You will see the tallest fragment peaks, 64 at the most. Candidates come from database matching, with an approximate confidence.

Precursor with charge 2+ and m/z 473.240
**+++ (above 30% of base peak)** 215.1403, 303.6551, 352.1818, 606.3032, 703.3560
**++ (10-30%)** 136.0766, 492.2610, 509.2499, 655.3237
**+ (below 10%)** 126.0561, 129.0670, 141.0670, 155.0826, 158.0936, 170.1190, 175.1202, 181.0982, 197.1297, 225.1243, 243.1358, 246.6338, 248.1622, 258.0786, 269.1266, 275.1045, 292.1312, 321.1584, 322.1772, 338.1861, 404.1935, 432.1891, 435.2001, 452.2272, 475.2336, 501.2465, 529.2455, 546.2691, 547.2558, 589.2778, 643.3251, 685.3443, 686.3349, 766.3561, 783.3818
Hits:
1) ELPPGNYR: 0.90
Mods: none
Elemental formula: C42H64N12O13
Theoretical neutral mass: 944.4716 Da
Species: Homo sapiens
Order not fixed by the main ion series: E1-L2
Labelled peaks:
y1 +R	175.1202
y2 +Y	338.1861
y3 +N	452.2272
y4 +G	509.2499
y5 +P	606.3032
y5(2+)	303.6551
y6 +P	703.3560
y6(2+)	352.1818
b2 +EL	243.1358
y1-NH3	158.0936
y2-NH3	321.1584
y3-NH3	435.2001
y5-NH3	589.2778
y6-NH3	686.3349
b2-H2O	225.1243
b3-H2O	322.1772
a2	215.1403
internal PG	155.0826
internal PGN	269.1266
internal PGNY	432.1891
internal PPGNY	529.2455
Imm-Y	136.0766

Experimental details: Species sampled: Homo sapiens. Precursors were fragmented using HCD.